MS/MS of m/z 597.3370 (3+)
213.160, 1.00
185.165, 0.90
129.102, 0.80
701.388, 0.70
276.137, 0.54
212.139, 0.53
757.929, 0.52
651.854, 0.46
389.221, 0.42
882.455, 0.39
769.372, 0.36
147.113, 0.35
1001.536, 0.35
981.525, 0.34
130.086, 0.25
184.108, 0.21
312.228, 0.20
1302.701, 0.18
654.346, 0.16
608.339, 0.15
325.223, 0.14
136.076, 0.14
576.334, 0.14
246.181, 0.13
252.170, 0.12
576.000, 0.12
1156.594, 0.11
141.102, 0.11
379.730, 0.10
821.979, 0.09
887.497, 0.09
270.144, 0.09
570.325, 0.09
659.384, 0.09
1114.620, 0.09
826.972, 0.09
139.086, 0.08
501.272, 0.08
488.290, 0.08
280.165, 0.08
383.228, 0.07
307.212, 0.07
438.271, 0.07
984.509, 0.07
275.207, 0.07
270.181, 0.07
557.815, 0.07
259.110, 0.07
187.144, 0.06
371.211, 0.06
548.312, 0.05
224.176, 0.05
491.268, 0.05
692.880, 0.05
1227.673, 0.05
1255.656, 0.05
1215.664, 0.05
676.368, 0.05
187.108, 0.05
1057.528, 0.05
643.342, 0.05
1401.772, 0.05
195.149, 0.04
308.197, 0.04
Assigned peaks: {"147.113": "y1+ +K", "246.181": "y2+ +V", "659.384": "y5+ +REQ", "379.730": "y6++ +V", "887.497": "y7+ +E", "1001.536": "y8+ +N", "501.272": "y8++", "1114.620": "y9+ +I", "557.815": "y9++", "1215.664": "y10+ +T", "608.339": "y10++", "1302.701": "y11+ +S", "651.854": "y11++", "1401.772": "y12+ +V", "701.388": "y12++", "757.929": "y13++ +I", "821.979": "y14++ +K", "276.137": "b2+ +M(ox)K", "389.221": "b3+ +I", "488.290": "b4+ +V", "676.368": "b6+ +ST", "129.102": "y1-H2O+", "130.086": "y1-NH3+", "984.509": "y8-NH3+", "643.342": "y11-NH3++", "692.880": "y12-NH3++", "212.139": "b2-CH4SO+", "259.110": "b2-NH3+", "325.223": "b3-CH4SO+", "371.211": "b3-H2O+", "576.000": "precursor-CH4SO+++", "185.165": "int(IV-CO)", "187.108": "int(VS)", "213.160": "int(IV)", "576.334": "precursor-CH4SO+++ iso1"}
Possible sequences: {"M(ox)KIVSTINEVREQVK": 0.99}
Theoretical neutral mass: 1788.9768 Da | Mass error: +6.9 ppm | Explained intensity: 72% | Cleavages seen: 12 of 14 | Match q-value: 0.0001 | Species: Roseburia intestinalis | Order taken from the database: R11-Q13

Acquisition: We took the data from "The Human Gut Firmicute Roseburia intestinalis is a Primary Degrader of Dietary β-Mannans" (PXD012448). The analysed material came from Roseburia intestinalis L1-82. The sample: strain: L1-82; genome: PRJNA30005; medium: YCFA with 0.5% glucose; time: mid-exponential phase. Proteins were subjected to digestion with trypsin. Spectra were recorded on Q Exactive using HCD fragmentation.